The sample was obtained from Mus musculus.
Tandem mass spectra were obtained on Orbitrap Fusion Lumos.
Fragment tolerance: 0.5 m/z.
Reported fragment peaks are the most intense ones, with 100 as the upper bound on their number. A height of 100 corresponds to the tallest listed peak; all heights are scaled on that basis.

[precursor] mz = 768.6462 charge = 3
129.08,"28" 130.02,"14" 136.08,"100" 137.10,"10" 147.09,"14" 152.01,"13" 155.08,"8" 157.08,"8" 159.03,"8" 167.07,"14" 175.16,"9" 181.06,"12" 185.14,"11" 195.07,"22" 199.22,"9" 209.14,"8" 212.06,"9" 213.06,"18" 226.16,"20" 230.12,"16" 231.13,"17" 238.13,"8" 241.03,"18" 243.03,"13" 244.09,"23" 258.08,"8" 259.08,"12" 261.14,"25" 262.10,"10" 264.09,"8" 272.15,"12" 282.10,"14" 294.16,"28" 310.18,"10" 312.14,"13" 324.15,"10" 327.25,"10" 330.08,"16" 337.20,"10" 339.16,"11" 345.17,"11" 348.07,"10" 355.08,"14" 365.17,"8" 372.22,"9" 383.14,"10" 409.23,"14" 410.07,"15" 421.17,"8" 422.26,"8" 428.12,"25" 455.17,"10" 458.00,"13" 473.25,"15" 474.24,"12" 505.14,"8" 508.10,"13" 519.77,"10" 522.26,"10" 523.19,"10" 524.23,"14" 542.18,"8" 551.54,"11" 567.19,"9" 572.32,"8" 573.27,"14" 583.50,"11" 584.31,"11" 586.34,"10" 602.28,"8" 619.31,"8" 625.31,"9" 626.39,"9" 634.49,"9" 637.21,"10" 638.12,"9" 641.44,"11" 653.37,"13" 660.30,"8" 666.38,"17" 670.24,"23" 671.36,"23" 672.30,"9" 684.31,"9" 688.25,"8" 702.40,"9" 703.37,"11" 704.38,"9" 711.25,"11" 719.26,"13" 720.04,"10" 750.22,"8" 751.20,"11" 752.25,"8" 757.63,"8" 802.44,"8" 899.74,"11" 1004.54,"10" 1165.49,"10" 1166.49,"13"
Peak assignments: y1 (147.09); y2 (294.16); y3 (409.23); y4 (522.26); y5 (637.21); y10 (1165.49); y10^2+ (583.50); b2 (259.08); b5 (602.28); y5-18 (619.31); b2-18 (241.03); b3-18 (355.08); a2 (231.13); a3 (345.17)
Call: EENQTGPTTT(+79.97)PSDTQDLDM(+15.99)K, 35% / EENQTGPT(+79.97)TTPSDTQDLDM(+15.99)K, 30% / EENQTGPTT(+79.97)TPSDTQDLDM(+15.99)K, 10% / EENQT(+79.97)GPTTTPSDTQDLDM(+15.99)K, 10%
Localization is not certain.
Source protein: Paralemmin-1 (Palm, Q9Z0P4)
Position in protein: 354-373
Taxon: Mus musculus
Measured neutral mass: 2302.917 Da